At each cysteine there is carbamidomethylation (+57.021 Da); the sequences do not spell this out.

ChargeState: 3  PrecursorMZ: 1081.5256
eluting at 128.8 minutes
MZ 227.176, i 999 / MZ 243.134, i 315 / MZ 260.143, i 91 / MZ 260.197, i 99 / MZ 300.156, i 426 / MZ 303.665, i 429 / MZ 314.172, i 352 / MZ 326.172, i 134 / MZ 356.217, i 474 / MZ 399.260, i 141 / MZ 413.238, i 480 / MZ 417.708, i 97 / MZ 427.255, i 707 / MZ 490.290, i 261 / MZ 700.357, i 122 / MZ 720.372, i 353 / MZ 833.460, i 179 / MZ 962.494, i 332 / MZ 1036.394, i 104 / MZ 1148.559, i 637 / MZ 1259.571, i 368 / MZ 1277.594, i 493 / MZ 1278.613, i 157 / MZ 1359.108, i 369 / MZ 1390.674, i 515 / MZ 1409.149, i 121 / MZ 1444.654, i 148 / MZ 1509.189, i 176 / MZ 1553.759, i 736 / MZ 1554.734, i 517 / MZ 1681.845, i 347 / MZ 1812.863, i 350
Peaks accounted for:
227.176,b2
243.134,int(IE)
260.143,int(MK)
260.197,y2
300.156,int(EAV)
314.172,int(IEA)
356.217,b3
399.260,a4
413.238,int(IEAV)
427.255,b4
490.290,y4
720.372,y6
833.460,y7
962.494,y8
1148.559,y10
1277.594,y11
1359.108,y23++
1390.674,y12
1553.759,y13
1681.845,y14
1812.863,y15
Candidates, best first:
  LIEAVAETDEDLMMKYLEGEEITETELK (0.99)
Mods: none
Calculated monoisotopic mass: 3241.5509 Da
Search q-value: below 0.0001
Source protein: Elongation factor G (fusA, Q8DVV4)
Position in protein: 214-241
Protein's organism: Streptococcus mutans

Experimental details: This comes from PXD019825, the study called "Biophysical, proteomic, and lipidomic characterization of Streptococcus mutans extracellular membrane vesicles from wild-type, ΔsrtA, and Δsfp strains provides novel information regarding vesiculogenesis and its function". Taxonomy: Streptococcus mutans serotype C. Recorded for this sample: material: cytoplasmic membrane; medium: Terleckyj defined medium; genotype: wild type. Enzymatic digestion was performed using trypsin. Instrument for these spectra: Q Exactive HF.